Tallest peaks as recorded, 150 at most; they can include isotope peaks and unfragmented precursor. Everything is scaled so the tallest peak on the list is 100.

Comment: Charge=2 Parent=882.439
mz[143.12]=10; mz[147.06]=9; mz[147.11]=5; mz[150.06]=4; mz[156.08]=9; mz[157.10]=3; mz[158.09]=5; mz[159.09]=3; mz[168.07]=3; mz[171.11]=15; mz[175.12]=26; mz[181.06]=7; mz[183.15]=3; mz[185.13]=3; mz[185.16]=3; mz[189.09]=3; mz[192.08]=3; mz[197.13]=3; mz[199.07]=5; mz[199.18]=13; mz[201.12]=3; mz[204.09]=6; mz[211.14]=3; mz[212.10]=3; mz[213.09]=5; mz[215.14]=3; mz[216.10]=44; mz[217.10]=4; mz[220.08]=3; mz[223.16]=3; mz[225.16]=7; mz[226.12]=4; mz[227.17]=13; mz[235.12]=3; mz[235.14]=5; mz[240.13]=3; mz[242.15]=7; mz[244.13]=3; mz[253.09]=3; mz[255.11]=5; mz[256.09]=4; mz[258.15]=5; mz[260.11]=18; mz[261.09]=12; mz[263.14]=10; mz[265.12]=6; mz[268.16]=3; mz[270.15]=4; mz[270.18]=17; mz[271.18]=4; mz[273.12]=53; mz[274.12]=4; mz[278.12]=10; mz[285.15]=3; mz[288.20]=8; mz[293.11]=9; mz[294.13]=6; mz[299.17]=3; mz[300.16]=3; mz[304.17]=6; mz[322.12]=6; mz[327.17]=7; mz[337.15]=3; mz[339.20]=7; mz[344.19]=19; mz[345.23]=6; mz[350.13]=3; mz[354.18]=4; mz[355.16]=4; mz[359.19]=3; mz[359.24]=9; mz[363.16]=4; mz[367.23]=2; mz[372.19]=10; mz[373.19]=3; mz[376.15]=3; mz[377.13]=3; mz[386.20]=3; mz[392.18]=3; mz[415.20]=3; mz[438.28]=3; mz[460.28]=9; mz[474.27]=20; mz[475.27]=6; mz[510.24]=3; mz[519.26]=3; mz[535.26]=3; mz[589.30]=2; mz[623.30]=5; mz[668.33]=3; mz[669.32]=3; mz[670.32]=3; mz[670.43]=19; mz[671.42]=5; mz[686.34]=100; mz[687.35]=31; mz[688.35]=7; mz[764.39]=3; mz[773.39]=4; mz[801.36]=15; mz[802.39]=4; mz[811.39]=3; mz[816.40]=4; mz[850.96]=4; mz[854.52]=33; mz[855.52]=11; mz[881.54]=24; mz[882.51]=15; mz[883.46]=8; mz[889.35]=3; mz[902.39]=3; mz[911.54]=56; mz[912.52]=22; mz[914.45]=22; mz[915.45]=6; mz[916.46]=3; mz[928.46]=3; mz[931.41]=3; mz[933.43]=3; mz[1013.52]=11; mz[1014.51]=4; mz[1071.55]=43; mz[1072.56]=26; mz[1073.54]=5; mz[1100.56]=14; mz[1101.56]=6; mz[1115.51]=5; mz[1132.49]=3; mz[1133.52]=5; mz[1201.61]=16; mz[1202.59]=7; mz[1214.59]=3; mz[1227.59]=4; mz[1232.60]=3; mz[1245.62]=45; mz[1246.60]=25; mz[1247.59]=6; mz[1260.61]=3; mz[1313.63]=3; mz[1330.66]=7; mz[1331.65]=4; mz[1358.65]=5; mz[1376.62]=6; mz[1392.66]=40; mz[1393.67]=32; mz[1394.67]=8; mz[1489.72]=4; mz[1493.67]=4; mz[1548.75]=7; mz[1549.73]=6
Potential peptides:
- SQGVFC(+71.04)C(+57.02)GPSPLTAIR [highly likely]
Calculated mass: 1762.8495 Da; Share of listed intensity explained: 42%; Bonds covered: 12 of 15; Protein's organism: Homo sapiens; Observed mass: 1762.863 Da; Residues the ladder does not order: S1-Q2, P9-S10, P11-L12
Ion assignments: {"175.12": "y1", "288.20": "y2", "359.24": "y3", "460.28": "y4", "670.43": "y6", "854.52": "y8", "911.54": "y9", "1071.55": "y10", "1245.62": "y11", "623.30": "y11++", "1392.66": "y12", "1548.75": "y14", "216.10": "b2", "273.12": "b3", "372.19": "b4", "519.26": "b5", "158.09": "y1-NH3", "1227.59": "y11-H2O", "199.07": "b2-NH3", "255.11": "b3-H2O", "256.09": "b3-NH3", "354.18": "b4-H2O", "355.16": "b4-NH3", "344.19": "a4", "157.10": "int. GV", "183.15": "int. PL-CO", "185.13": "int. AI", "197.13": "int. LT-H2O", "211.14": "int. PL", "215.14": "int. LT", "285.15": "int. QGV", "294.13": "int. FC(+71.04)-CO", "304.17": "int. GVF", "322.12": "int. FC(+71.04)", "217.10": "b2 13C", "274.12": "b3 13C", "855.52": "y8 13C", "1072.56": "y10 13C", "1393.67": "y12 13C", "1394.67": "y12 13C2"}

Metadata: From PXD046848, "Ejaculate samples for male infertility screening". The sample originates from Homo sapiens. Conditions of this sample: material: whole ejaculate; clinical group: healthy normozoospermic fertile. Proteolysis was carried out with trypsin. The measurements were made on Q Exactive HF.